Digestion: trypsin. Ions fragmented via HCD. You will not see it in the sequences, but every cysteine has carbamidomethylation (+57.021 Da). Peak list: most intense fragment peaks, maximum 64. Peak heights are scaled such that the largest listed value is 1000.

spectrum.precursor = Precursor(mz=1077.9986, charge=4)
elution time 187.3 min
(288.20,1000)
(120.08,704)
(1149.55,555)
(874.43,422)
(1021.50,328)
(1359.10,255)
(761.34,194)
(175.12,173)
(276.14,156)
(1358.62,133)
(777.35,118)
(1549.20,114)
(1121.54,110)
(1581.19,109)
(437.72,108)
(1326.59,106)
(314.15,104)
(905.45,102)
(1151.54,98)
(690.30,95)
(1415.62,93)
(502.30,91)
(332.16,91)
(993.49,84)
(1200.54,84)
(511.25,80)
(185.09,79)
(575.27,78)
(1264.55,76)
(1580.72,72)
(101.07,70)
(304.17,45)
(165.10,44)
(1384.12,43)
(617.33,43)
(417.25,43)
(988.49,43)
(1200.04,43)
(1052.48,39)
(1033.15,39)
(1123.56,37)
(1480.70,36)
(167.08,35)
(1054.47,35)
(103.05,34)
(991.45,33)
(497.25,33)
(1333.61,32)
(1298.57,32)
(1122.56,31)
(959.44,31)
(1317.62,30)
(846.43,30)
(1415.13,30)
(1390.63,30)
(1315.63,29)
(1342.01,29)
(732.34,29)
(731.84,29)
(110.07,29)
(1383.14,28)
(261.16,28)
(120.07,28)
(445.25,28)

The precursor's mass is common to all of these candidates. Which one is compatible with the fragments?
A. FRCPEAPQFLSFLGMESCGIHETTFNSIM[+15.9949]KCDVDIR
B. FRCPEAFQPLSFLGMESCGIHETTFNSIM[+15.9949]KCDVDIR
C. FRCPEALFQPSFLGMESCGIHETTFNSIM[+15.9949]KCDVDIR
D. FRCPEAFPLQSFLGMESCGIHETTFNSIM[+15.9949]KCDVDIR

Option: C; peptide: FRCPEALFQPSFLGMESCGIHETTFNSIM[+15.9949]KCDVDIR. The b and y ions that match come to 17 for A, 17 for B, 24 for C and 17 for D.

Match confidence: near certain, 99%
What each peak is: 101.07 immonium Q | 110.07 immonium H | 120.08 immonium F | 167.08 internal PS-H2O | 175.12 y1 | 185.09 internal PS | 261.16 internal LF | 276.14 internal FQ | 288.20 y2 | 304.17 b2 | 314.15 internal PSF-H2O | 332.16 internal PSF | 437.72 b7²⁺ | 502.30 y4 | 511.25 b8²⁺ | 575.27 b9²⁺ | 617.33 y5 | 690.30 b5 | 731.84 b12-H2O²⁺ | 732.34 b12-NH3²⁺ | 761.34 b6 | 777.35 y6 | 846.43 a7 | 874.43 b7 | 905.45 y7 | 988.49 y8-CH4SO | 991.45 y16²⁺ | 1021.50 b8 | 1052.48 y8 | 1149.55 b9 | 1200.04 y20²⁺ | 1200.54 y20²⁺ isotope | 1264.55 y21²⁺ | 1315.63 b11-H2O | 1326.59 y23-CH4SO²⁺ | 1333.61 b11 | 1358.62 y23²⁺ | 1383.14 y24-CH4SO²⁺ | 1415.13 y24²⁺ | 1415.62 y24²⁺ isotope | 1480.70 b12 | 1580.72 y27²⁺